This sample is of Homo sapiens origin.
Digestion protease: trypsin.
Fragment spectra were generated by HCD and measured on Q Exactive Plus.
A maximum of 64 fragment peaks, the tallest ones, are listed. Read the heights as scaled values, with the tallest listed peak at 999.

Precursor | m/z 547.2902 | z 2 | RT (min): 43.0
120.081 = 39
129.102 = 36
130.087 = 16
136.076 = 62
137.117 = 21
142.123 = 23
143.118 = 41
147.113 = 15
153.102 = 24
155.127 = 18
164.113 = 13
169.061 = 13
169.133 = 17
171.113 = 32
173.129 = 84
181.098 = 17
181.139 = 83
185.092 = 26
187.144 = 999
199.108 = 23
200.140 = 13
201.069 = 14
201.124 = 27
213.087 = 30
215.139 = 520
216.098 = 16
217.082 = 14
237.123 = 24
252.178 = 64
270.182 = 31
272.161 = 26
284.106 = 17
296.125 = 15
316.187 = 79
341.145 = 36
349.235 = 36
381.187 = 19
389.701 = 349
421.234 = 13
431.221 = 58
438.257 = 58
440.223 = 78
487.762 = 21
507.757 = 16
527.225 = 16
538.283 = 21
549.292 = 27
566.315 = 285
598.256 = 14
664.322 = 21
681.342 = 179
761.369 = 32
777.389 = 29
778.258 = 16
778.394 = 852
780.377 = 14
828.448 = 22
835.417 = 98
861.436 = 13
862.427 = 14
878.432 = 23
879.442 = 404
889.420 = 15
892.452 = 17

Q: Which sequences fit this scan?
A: TLTPDQWAR(+6.02) (prob. 0.99)

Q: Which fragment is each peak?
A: 164.113: y1-17 | 171.113: int. TP-28 | 181.098: int. TP-18 | 181.139: y1 | 185.092: int. PD-28 | 187.144: a2 | 199.108: int. TP | 213.087: int. PD | 215.139: b2 | 252.178: y2 | 316.187: b3 | 341.145: int. PDQ | 381.187: y6-17^2 | 389.701: y6^2 | 421.234: y3-17 | 431.221: y7-18^2 | 438.257: y3 | 440.223: y7^2 | 487.762: y8-18^2 | 527.225: int. PDQW | 538.283: prec-18^2 | 549.292: y4-17 | 566.315: y4 | 681.342: y5 | 761.369: y6-17 | 778.394: y6 | 861.436: y7-18 | 879.442: y7

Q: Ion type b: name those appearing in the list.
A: b2 and b3.

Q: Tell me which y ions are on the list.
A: y1, y2, y3, y4, y5, y6 and y7.

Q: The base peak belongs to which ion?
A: m/z 187.144 corresponds to a2, i.e. the first 2 residues (TL), charge 1+, minus CO.

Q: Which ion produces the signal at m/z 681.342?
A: It is y5 at m/z 681.342: the last 5 residues (DQWAR), charge 1+.